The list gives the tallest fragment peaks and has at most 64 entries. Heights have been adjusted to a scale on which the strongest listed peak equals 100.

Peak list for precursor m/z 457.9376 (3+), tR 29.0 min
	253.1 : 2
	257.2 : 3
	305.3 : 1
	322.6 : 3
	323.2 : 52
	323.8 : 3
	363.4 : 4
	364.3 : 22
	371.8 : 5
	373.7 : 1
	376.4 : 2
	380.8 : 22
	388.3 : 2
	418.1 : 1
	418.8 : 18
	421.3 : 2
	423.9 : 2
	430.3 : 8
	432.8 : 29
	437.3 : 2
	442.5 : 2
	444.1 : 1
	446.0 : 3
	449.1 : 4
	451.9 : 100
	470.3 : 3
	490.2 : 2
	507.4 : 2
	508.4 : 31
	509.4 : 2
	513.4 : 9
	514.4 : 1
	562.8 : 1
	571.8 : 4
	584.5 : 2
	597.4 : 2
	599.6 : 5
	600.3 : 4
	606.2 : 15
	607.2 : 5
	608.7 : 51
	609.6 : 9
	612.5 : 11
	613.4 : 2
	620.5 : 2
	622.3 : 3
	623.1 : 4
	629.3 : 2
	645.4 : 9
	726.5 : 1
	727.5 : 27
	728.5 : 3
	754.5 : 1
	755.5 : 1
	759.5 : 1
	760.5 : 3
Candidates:
- [TMTpro]-AHVDHGK[TMTpro]	fairly high, 95%
Matched intensity: 66%; Protein match: Large ribosomal subunit assembly factor BipA (typA, A0A5P2BFR3); Organism: Streptomyces venezuelae; Stretches of unproven order: A1-H2, G6-K7
Assignments: y2 +GK[TMTpro] 508.4, y3 +H 645.4, y3^2 323.2, y4 +D 760.5, y4^2 380.8, y5^2 +V 430.3, b2 +[TMTpro]-AH 513.4, b2^2 257.2, b3 +V 612.5, b4 +D 727.5, b4^2 364.3, b5^2 +H 432.8, precursor-H2O^3 451.9, y2+i 509.4, b2+i 514.4, b3+i 613.4, b4+i 728.5

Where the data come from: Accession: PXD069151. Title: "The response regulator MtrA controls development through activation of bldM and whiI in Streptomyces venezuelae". Sample species: Streptomyces venezuelae. Digested with trypsin. Fragmentation by CID; spectra measured on Orbitrap Eclipse. Fragment tolerance: 0.5 m/z.